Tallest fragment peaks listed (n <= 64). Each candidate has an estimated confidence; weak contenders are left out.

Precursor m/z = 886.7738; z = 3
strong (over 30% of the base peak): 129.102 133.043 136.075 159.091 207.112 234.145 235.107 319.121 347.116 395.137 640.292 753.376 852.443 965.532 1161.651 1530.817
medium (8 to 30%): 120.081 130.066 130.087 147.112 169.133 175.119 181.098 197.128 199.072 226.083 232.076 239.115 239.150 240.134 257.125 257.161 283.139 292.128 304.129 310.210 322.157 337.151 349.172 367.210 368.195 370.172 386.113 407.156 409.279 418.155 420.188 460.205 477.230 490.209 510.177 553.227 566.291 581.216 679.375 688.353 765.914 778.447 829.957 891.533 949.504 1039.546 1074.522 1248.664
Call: YAC[+57.0215]WYQQKPGQSPVLVIYQDSK
Est. probability: 99%
Theoretical neutral mass: 2657.2948 Da; Matched intensity: 80%; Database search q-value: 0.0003; Source protein: Immunoglobulin lambda variable 3-1 (IGLV3-1, P01715); Precursor neutral mass: 2657.300 Da; Order not shown by the fragments: Y1-A2, Y5-Q7, P9-S12, P13-V14
Fragment matches: 129.102 -> y1-18, 130.087 -> y1-17, 133.043 -> imm. C(cam), 136.075 -> imm. Y, 147.112 -> y1, 159.091 -> imm. W, 169.133 -> int. PV-28, 197.128 -> int. PV, 207.112 -> a2, 232.076 -> int. AC[+57.0215], 234.145 -> y2, 235.107 -> b2, 239.115 -> y4(2+), 257.125 -> int. QQ, 257.161 -> int. QK, 283.139 -> int. PGQ, 292.128 -> int. YQ, 310.210 -> int. PVL, 319.121 -> int. C[+57.0215]W-28, 347.116 -> int. C[+57.0215]W, 349.172 -> y3, 370.172 -> int. PGQS, 395.137 -> b3, 407.156 -> int. YQD, 409.279 -> int. PVLV, 418.155 -> int. AC[+57.0215]W, 420.188 -> int. YQQ, 460.205 -> y4-17, 477.230 -> y4, 510.177 -> int. C[+57.0215]WY, 566.291 -> int. PGQSPV, 581.216 -> b4, 640.292 -> y5, 753.376 -> y6, 765.914 -> y14(2+), 829.957 -> y15(2+), 852.443 -> y7, 949.504 -> y17-17(2+), 965.532 -> y8, 1039.546 -> y18(2+), 1161.651 -> y10, 1530.817 -> y14

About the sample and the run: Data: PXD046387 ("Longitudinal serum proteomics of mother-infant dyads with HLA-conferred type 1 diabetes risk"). Source organism: Homo sapiens. Experimental condition: material: cord blood serum; clinical group: HLA-conferred type 1 diabetes risk; time: birth. Enzyme: trypsin. The peptide ions were fragmented by HCD; the mass spectrometer was Q Exactive HF.